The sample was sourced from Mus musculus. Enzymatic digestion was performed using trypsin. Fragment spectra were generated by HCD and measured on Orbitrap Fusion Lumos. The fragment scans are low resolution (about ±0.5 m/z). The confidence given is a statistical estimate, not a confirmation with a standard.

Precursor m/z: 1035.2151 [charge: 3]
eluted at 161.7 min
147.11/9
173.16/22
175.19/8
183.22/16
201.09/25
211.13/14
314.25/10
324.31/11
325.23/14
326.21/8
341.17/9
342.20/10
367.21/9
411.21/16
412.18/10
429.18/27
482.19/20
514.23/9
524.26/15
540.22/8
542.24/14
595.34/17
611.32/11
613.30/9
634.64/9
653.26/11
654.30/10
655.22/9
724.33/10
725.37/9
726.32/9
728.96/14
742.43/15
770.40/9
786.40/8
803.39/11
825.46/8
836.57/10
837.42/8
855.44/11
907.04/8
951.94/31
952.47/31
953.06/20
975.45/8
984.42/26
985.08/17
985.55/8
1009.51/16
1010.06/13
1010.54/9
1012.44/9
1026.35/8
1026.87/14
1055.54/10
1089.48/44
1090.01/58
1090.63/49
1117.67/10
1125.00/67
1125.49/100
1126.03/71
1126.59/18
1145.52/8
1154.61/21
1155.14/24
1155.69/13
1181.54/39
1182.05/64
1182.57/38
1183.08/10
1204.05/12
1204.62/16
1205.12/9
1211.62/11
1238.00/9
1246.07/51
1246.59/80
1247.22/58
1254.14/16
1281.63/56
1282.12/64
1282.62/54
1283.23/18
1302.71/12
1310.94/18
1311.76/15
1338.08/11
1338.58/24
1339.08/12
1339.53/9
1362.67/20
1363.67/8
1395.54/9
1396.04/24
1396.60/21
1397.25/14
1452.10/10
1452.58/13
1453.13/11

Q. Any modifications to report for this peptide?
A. Yes, carbamidomethylation on C10.

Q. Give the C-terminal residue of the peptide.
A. Arginine (R).

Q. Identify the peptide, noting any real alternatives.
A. SILDLAELAC(cam)DGYLLSTPQRPPLYLER (near certain, 99%)

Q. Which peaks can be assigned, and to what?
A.
1125.49	y19(2+)
1246.59	y21(2+)
1182.05	y20(2+)
1282.12	y22(2+)
1090.01	y18(2+)
951.94	y16(2+)
429.18	b4
201.09	b2
1396.04	y24(2+)
1338.58	y23(2+)
173.16	a2
1154.61	y9-17
595.34	b6-18
411.21	b4-18
1009.51	y17(2+)
524.26	b5-18 or y13(3+)
742.43	b7
728.96	y12(2+)
542.24	b5
1452.58	y25(2+)
855.44	b8
314.25	b3
724.33	b7-18
613.30	b6
175.19	y1

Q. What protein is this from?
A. Separin (Espl1, P60330), residues 73 to 99.